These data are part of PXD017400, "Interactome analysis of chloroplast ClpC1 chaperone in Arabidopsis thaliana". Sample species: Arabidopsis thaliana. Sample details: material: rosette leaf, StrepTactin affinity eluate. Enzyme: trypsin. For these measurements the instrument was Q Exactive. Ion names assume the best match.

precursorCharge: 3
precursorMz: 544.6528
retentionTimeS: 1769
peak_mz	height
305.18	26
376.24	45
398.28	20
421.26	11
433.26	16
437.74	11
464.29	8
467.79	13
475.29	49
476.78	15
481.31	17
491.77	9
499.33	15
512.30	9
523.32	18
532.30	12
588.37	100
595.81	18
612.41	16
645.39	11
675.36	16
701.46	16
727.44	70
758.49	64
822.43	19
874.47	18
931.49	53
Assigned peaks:
y3 305.18
y5 475.29
y6 588.37
y7 701.46
y8 758.49
b3 398.28
b4 499.33
b5 612.41
b6 727.44
b7 874.47
b7(2+) 437.74
b8 931.49
b4-18 481.31
prec-64(3+) 523.32
Leading candidate: (cam)-KVITLDM(ox)GLLVAGTK, 0.45; K(cam)VITLDM(ox)GLLVAGTK, 0.25; none of these, 0.30
Observed mass: 1630.937 Da